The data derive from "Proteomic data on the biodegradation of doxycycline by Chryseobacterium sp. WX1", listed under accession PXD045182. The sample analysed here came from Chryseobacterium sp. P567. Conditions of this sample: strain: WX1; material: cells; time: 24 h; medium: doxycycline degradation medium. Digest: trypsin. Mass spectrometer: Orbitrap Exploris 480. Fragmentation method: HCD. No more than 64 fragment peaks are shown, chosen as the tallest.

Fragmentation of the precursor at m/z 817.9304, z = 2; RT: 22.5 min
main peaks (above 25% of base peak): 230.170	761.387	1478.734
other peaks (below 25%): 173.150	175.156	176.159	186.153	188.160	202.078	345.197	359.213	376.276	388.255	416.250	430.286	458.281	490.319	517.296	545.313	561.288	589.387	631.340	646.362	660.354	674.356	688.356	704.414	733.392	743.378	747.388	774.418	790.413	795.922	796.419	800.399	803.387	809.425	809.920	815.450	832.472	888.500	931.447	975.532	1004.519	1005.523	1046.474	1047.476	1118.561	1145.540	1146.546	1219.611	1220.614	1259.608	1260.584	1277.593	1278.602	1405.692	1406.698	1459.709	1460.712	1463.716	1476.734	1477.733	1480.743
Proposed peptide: [+229.1629]-WTNGDQDVNK[+229.1629] - confident
Modifications: a TMT 6/10/11-plex tag on the N-terminus and a TMT 6/10/11-plex tag on K10; Monoisotopic mass: 1633.8466 Da; Precursor error: -0.2 ppm; Intensity explained: 45%; Precursor neutral mass: 1633.846 Da; Stretches of unproven order: none
Identified fragments: y1+ (376.276), y2+ (490.319), y3+ (589.387), y4+ (704.414), y5+ (832.472), y7+ (1004.519), y8+ (1118.561), y9+ (1219.611), b1+ (416.250), b2+ (517.296), b3+ (631.340), b4+ (688.356), b5+ (803.387), b6+ (931.447), b7+ (1046.474), b8+ (1145.540), y5-NH3+ (815.450), a1+ (388.255), whole tag (230.170), y7+ isotope (1005.523), b7+ isotope (1047.476)